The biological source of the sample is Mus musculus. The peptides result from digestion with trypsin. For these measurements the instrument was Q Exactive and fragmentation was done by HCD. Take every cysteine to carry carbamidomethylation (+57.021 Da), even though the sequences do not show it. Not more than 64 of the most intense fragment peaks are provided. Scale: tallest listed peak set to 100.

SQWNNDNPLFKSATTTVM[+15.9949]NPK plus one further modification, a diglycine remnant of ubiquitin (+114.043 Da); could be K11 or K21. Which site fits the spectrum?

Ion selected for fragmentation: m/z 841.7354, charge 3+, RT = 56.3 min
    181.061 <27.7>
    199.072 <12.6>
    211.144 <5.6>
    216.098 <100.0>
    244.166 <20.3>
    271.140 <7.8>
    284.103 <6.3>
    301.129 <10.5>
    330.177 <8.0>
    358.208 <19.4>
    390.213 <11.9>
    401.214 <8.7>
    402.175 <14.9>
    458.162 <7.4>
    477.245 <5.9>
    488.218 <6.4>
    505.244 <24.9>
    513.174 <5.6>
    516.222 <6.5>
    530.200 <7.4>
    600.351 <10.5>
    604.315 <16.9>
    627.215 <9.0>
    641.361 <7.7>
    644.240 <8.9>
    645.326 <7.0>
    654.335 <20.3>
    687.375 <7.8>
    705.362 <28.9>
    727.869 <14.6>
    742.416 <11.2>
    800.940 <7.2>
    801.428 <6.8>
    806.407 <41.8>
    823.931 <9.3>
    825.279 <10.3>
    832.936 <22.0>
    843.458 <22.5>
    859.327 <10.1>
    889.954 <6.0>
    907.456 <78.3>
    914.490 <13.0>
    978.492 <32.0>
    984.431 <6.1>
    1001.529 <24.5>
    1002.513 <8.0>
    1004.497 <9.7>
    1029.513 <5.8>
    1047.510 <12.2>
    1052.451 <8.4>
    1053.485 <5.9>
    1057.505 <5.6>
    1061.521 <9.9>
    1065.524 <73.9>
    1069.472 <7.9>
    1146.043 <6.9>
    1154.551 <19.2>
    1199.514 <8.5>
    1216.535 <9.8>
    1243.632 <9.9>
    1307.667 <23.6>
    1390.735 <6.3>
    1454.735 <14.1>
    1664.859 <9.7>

Fits K11, not K21: y7 at 806.407, y8 at 907.456 and y10 at 1065.524. With the modification at K11, the peptide reads SQWNNDNPLFK[+114.0429]SATTTVM[+15.9949]NPK.

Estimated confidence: confident
Matched peaks: b2 216.098; y8 907.456; y10 1065.524; y7 806.407; y9 978.492; y6 705.362; y4 505.244; y10-CH4SO 1001.529; y11 1307.667; y8-CH4SO 843.458; y14^2 832.936; y2 244.166; y11^2 654.335; y3 358.208; y19^2 1154.551; y5 604.315; b3 402.175; y12^2 727.869; y12 1454.735; y9-CH4SO 914.490; b2-NH3 199.072; y10-H2O 1047.510; FK[+114.0429] internal 390.213; PLFK[+114.0429] internal 600.351; WN internal 301.129; b7 859.327; y18^2 1061.521; b10 1216.535; y14 1664.859; y17^2 1004.497; y14-H2O^2 823.931; K[+114.0429]SA internal 401.214; b10-NH3 1199.514; b9-NH3 1052.451; K[+114.0429]S internal 330.177; b9 1069.472; y6-CH4SO 641.361; NNDN internal 458.162; WNND internal 530.200; y14-CH4SO^2 800.940; y11-H2O^2 645.326; y19-NH3^2 1146.043; b4 516.222; y4-NH3 488.218; y12-CH4SO 1390.735; y15^2 889.954; FK[+114.0429]S internal 477.245; y18-CH4SO^2 1029.513; PL internal 211.144